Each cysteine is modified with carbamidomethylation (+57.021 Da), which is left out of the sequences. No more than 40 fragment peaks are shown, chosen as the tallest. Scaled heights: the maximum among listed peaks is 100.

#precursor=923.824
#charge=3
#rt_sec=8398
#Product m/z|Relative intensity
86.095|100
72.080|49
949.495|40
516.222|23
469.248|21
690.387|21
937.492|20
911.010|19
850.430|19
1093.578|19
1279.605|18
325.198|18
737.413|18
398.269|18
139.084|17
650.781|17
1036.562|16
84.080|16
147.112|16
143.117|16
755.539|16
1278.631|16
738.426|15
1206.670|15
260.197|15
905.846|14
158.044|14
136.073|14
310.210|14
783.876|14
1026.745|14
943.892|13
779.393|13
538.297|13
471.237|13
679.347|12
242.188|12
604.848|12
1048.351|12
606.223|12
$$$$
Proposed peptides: {"IPVVDDGGALVGIATLDDVVATTGEMLK": 0.90}
Mods: none
Elemental formula: C121H205N29O42S
Monoisotopic mass: 2768.4518 Da
From protein: CBS domain-containing protein (HFX_5231, I3RA03)
Location: 98-125
Species: Haloferax mediterranei
Neutral mass: 2768.450 Da
Order taken from the database: I1-V3, V4-L10, A14-L16, D17-V19, T22-M26
Peak labels: 72.080 = imm. V | 84.080 = imm. K-NH3 | 86.095 = imm. L/I | 147.112 = y1 | 260.197 = y2 | 310.210 = b3 | 779.393 = y7 | 850.430 = y8 | 937.492 = b10 | 949.495 = y9 | 1036.562 = b11 | 1093.578 = b12 | 1206.670 = b13 | 1278.631 = y12

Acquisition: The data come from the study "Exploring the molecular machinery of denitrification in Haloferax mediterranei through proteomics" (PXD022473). The sample analysed here came from Haloferax mediterranei ATCC 33500. Experimental condition: strain: R-4 (ATCC 33500); material: membrane fraction (detergent micelles); genotype: wild type; treatment: anaerobic with 50 mM nitrate (denitrifying); time: 6 days anaerobic incubation; medium: 20% salt water with 0.5% yeast extract; extract: Triton X-100 solubilised membrane proteins; method: reversed-phase peptide LC, positive ESI QTOF, Auto MS/MS. Digestion protease: trypsin. MS2 fragmentation method: CID.